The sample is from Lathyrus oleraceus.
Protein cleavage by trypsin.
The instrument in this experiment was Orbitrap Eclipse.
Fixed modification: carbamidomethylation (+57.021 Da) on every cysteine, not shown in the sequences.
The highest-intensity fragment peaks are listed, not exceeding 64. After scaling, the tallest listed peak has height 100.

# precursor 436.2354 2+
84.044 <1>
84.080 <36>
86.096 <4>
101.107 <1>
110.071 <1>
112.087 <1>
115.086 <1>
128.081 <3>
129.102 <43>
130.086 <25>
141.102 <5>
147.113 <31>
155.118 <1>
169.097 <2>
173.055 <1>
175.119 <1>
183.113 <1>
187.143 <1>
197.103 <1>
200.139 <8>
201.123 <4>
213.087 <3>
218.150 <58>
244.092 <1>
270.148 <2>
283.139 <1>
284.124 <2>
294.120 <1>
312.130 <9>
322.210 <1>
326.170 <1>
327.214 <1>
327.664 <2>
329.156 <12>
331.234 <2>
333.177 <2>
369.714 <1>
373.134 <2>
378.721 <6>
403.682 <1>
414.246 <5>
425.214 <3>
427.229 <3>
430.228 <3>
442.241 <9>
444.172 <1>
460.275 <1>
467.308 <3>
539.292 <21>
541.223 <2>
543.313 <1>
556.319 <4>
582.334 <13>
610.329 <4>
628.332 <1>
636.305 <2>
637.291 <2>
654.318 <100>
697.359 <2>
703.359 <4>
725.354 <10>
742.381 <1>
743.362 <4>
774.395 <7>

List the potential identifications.
DGRLPDAK
Conf.: high, 99%

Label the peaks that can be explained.
| m/z | ion |
|---|---|
| 654.318 | b6 |
| 218.150 | y2 |
| 129.102 | y1-H2O |
| 84.080 | imm(K-NH3) |
| 147.113 | y1 |
| 130.086 | y1-NH3 |
| 539.292 | b5 |
| 329.156 | b3 |
| 725.354 | b7 |
| 312.130 | b3-NH3 |
| 442.241 | b4 |
| 200.139 | y2-H2O |
| 378.721 | y7^2 |
| 414.246 | a4 |
| 201.123 | y2-NH3 |
| 86.096 | imm(L/I) |
| 213.087 | PD internal |
| 425.214 | b4-NH3 |
| 430.228 | y4 |
| 427.229 | precursor-H2O^2 |
| 637.291 | b6-NH3 |
| 697.359 | a7 |
| 636.305 | b6-H2O |
| 327.664 | b6^2 |
| 333.177 | y3 |
| 284.124 | PDA internal |
| 270.148 | b5^2 |
| 543.313 | y5 |
| 101.107 | imm(K) |
| 326.170 | LPD internal |
| 327.214 | GRL internal |
| 112.087 | imm(R-NH3) |
| 173.055 | b2 |
| 369.714 | y7-H2O^2 |

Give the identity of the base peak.
Ion: b6. m/z: 654.318. Corresponds to the first 6 residues (DGRLPD), charge 1+.